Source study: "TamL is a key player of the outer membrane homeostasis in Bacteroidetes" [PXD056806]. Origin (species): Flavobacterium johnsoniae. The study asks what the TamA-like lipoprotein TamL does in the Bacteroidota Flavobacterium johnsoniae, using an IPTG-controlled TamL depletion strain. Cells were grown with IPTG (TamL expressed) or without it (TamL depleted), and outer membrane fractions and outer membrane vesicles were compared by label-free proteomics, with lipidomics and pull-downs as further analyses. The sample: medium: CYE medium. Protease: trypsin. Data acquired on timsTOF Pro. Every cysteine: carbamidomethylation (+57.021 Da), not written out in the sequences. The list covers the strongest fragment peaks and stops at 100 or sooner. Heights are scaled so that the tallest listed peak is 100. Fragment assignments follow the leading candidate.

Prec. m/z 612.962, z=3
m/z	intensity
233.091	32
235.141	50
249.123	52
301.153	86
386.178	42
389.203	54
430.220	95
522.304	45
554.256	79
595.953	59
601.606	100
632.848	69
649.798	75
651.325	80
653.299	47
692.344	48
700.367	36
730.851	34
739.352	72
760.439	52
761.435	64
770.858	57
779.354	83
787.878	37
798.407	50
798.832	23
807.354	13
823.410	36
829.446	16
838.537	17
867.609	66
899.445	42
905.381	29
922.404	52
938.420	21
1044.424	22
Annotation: 651.325 = y5 | 798.407 = y6 | 899.445 = y7 | 730.851 = y12²⁺ | 787.878 = y13²⁺ | 938.420 = b8 | 779.354 = y13-NH3²⁺ | 807.354 = b7-NH3 | 649.798 = b11-NH3²⁺ | 235.141 = a2
Putative peptide: VYNGKDFNTFEIDFK, 90%
Mods: none | Intensity explained: 26% | Cleavages seen: 5 of 14 | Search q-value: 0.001 | Source protein: Xaa-Pro aminopeptidase (SAMN05444388_103261, A0A1M5KY96) | Taxon: Flavobacterium johnsoniae | Order not shown by the fragments: V1-Y2, G4-N8, E11-K15